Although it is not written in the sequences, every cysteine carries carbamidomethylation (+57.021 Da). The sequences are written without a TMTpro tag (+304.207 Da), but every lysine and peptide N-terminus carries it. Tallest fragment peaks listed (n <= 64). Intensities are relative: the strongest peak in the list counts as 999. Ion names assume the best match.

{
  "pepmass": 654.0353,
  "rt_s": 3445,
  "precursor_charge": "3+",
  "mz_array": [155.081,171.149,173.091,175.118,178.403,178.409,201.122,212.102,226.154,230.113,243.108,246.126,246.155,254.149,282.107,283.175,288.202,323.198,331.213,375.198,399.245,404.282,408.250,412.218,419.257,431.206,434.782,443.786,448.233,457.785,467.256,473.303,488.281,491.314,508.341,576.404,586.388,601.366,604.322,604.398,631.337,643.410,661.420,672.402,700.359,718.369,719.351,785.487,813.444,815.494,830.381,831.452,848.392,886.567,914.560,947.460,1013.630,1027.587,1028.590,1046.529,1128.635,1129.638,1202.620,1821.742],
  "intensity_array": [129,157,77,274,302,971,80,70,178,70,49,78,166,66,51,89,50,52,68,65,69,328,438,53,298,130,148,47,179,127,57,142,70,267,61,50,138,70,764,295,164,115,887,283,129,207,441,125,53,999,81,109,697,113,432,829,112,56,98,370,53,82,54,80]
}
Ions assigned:
  175.12 y_1
  288.20 y_2
  448.23 y_3
  604.32 y_5
  719.35 y_6
  848.39 y_7
  947.46 y_8
  1046.53 y_9
  1202.62 y_11
  404.28 b_1
  491.31 b_2
  604.40 b_3
  661.42 b_4
  815.49 b_6
  914.56 b_7
  1013.63 b_8
  431.21 y_3-NH3
  830.38 y_7-H2O
  473.30 b_2-H2O
  586.39 b_3-H2O
  643.41 b_4-H2O
  576.40 a_3
  886.57 a_7
  155.08 GP internal
  201.12 SL internal
  212.10 GPG internal
  254.15 PGV internal
Proposed sequence: VSLGPGVVVEDGVCIR (prob. 0.99)
Formula: C79[13C]7H147N21[15N]2O26S
Theoretical neutral mass: 1959.0784 Da
Error: +2.9 ppm
Intensity explained: 61%
Bonds covered: 14 of 15
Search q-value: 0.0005
Protein: Mannose-1-phosphate guanylyltransferase catalytic subunit beta (GMPPB, Q9Y5P6)
Measured neutral mass: 1959.084 Da
Specificity: one end was not made by the enzyme

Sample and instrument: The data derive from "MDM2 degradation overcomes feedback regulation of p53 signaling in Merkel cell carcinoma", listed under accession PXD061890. The sample derives from Homo sapiens. The enzyme used for digestion was trypsin. Spectra were recorded on Orbitrap Fusion Lumos using HCD fragmentation.